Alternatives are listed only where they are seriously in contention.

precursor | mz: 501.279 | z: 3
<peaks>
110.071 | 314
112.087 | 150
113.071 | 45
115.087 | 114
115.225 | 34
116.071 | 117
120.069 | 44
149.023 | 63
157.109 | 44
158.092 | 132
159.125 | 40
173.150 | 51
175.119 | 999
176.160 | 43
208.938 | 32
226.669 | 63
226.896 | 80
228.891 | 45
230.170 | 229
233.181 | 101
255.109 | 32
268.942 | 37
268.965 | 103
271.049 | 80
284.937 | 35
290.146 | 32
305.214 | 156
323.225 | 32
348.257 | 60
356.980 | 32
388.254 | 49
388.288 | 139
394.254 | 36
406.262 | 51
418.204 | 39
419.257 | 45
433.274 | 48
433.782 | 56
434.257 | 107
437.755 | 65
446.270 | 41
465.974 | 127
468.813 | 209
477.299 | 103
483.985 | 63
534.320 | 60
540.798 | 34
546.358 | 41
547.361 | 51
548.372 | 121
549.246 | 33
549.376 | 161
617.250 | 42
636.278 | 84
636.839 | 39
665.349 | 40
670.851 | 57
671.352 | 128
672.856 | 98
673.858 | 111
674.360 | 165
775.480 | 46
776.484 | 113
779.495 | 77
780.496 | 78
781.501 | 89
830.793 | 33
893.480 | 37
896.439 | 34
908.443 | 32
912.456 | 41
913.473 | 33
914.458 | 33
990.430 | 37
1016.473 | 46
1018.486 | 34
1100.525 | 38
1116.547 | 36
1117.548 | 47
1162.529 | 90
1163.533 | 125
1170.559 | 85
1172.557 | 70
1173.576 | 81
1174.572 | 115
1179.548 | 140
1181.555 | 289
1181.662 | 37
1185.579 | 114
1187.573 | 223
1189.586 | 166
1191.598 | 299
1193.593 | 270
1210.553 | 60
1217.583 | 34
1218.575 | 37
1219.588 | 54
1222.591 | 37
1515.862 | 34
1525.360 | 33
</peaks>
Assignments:
175.119 y1 +R
290.146 y2 +D
418.204 y3 +Q
549.246 y4 +M
636.278 y5 +S
434.257 b1 +[+304.2071]-E
433.782 b2²⁺ +K[+304.2071]
477.299 b3²⁺ +S
157.109 y1-H2O
158.092 y1-NH3
406.262 a1
112.087 imm. R-NH3
305.214 cleaved tag
Ranked matches: {"[+304.2071]-EK[+304.2071]SMQDR": "99%"}
PTMs: a TMTpro tag on the N-terminus and a TMTpro tag on K2 | Chemical formula: C50[13C]14H110N14[15N]4O20S | Share of listed intensity explained: 22% | Bonds covered: 6 of 6 | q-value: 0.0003 | From protein: Serine/threonine-protein kinase tousled-like 1 (TLK1, Q9UKI8) | Location: 291-297 | Measured neutral mass: 1500.815 Da | Residues the ladder does not order: none

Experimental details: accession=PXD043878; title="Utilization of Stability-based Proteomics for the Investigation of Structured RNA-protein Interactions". Organism(s): Homo sapiens. Recorded for this sample: strain: LNCaP; material: nuclear lysate. The proteins were cleaved with trypsin. Fragmentation was carried out by HCD, with Orbitrap Exploris 480 as the instrument.